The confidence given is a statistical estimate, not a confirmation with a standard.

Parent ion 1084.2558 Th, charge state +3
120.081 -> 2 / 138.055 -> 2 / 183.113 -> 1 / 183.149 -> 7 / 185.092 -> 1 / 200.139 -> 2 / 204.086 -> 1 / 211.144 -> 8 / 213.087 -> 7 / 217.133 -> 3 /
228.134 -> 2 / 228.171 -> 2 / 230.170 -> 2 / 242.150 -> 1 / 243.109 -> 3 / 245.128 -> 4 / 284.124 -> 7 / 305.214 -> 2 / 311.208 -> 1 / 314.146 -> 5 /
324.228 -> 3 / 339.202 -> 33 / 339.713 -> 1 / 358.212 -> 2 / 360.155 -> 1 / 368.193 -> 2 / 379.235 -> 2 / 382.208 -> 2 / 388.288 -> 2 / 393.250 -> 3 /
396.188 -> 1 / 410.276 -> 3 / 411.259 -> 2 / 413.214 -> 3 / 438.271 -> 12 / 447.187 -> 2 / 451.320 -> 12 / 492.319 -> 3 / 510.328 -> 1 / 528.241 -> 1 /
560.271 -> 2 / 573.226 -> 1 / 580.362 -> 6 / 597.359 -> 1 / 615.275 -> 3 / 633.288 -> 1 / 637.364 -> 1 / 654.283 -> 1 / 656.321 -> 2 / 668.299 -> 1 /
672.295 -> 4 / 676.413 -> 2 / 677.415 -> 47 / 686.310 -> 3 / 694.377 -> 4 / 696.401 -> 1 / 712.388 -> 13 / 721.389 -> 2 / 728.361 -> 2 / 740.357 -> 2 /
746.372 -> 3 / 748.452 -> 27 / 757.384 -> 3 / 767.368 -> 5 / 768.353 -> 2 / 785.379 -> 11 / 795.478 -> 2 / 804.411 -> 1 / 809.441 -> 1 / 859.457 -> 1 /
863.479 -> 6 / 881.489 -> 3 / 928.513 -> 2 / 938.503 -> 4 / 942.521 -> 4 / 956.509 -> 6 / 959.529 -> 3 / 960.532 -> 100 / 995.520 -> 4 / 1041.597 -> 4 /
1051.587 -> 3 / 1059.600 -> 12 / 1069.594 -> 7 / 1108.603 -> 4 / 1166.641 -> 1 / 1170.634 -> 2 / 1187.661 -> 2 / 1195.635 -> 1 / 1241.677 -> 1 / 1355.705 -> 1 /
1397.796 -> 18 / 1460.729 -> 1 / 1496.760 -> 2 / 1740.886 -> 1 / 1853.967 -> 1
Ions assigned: 451.320 -> y1, 580.362 -> y2, 677.415 -> y3, 748.452 -> y4, 863.479 -> y5, 960.532 -> y6, 1059.600 -> y7, 1187.661 -> y8, 1397.796 -> y10, 243.109 -> b3, 314.146 -> b4, 413.214 -> b5, 528.241 -> b6, 615.275 -> b7, 672.295 -> b8, 785.379 -> b9, 995.520 -> b11, 1108.603 -> b12, 1195.635 -> b13, 1496.760 -> b16, 1740.886 -> b18, 1853.967 -> b19, 942.521 -> y6-H2O, 1041.597 -> y7-H2O, 1170.634 -> y8-NH3, 396.188 -> b5-NH3, 654.283 -> b8-H2O, 767.368 -> b9-H2O, 768.353 -> b9-NH3, 757.384 -> a9, 183.149 -> internal IP-CO, 185.092 -> internal DP-CO, 200.139 -> internal QV-CO, 211.144 -> internal IP, 213.087 -> internal DP, 217.133 -> internal PF-CO, 228.134 -> internal QV, 242.150 -> internal LQ, 245.128 -> internal PF, 284.124 -> internal PDA, 324.228 -> internal IPL, 339.202 -> internal PLQ, 358.212 -> internal PFI, 360.155 -> internal DPF, 411.259 -> internal PLLS, 438.271 -> internal PLQV, 447.187 -> internal SDPF, 510.328 -> internal PLLSV, 597.359 -> internal PLLSVS, 120.081 -> imm(F), 305.214 -> intact tag
Candidates, best first:
1) GGQAVDSGIPLLSVSDPFIPLQVPDAPEK(tmtpro) 0.99
Modified residues: a TMTpro tag on K29; Formula: C141[13C]7H237N33[15N]2O46; Precursor mass error: -0.1 ppm; Cleavages seen: 21 of 28; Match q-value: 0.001; Protein: AP2-associated protein kinase 1 (Aak1, P0C1X8); Position in protein: 763-791; Species: Rattus norvegicus; Observed mass: 3249.746 Da; Order not fixed by the main ion series: G1-Q3, P10-L11, V14-D16, P17-F18, P20-L21

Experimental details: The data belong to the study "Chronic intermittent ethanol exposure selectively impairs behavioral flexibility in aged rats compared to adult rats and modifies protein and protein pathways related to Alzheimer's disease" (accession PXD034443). Species sampled: Rattus norvegicus. Sample details: material: hippocampus; time: young adult (8 weeks old at start); tmt mix: ethanol gavage and water gavage rats; fraction: 24. Proteins were subjected to digestion with trypsin. MS used: Q Exactive HF.